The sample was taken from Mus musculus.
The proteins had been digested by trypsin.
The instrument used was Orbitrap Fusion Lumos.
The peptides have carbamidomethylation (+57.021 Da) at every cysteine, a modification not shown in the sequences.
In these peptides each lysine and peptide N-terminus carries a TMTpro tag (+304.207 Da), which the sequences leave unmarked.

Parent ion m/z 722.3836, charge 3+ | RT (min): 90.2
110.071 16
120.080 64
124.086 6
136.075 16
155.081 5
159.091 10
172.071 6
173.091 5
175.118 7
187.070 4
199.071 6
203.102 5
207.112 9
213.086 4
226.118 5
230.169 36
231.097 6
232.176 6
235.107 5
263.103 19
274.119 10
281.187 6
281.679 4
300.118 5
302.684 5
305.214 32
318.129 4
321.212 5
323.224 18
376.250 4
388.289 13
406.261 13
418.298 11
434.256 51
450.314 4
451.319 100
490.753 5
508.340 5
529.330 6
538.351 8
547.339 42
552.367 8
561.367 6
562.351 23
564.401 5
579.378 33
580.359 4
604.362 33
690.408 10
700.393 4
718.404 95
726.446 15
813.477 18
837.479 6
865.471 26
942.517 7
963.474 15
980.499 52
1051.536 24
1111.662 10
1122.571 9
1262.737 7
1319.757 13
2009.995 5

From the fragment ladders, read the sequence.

Since the precursor at m/z 722.3836 has charge 3+, its neutral mass is 2164.129 Da.

y series | from C-terminus | start H2O + H+ (19.018):
y1 451.319: +432.301 = K(+304.21)
y2 579.378: +128.059 = Q
y3 726.446: +147.068 = F
y4 813.477: +87.031 = S
y5 942.517: +129.040 = E
Last y ion to whole peptide (MH+): 1222.62 = an unread stretch

b series, N-terminal residue first, counted from a proton (1.007):
b1 434.256: +433.249 = E with the terminal +304.21
b2 547.339: +113.083 = L/I
b3 604.362: +57.023 = G
b4 718.404: +114.042 = N
b5 865.471: +147.067 = F
b6 980.499: +115.028 = D
b7 1051.536: +71.037 = A
b8 1122.571: +71.035 = A

Joining the ladders at b 1122.571 and y 942.517: 101.06 = T

The matching peptide is ELGNFDAATESFQK; 2164.130 Da is its calculated mass. The masses do not tell L from I, so that choice is not read from the ladders.

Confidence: 99%
Peak identities: immonium F = 120.08, int(AT-H2O) = 155.08, int(GN) = 172.07, int(AT) = 173.09, int(DA) = 187.07, int(TE-CO) = 203.10, int(SF-CO) = 207.11, int(TE-H2O) = 213.09, int(TE) = 231.10, int(SF) = 235.11, int(FD) = 263.10, y2-NH3(2+) = 281.68, int(TES-H2O) = 300.12, cleaved tag = 305.21, int(TES) = 318.13, a1 = 406.26, b1 = 434.26, y1 = 451.32, b2-H2O = 529.33, b2 = 547.34, y2-H2O = 561.37, y2-NH3 = 562.35, y2 = 579.38, b3 = 604.36, a4 = 690.41, b4-H2O = 700.39, b4 = 718.40, y3 = 726.45, y4 = 813.48, a5 = 837.48, b5 = 865.47, y5 = 942.52, b6-NH3 = 963.47, b6 = 980.50, b7 = 1051.54, b8 = 1122.57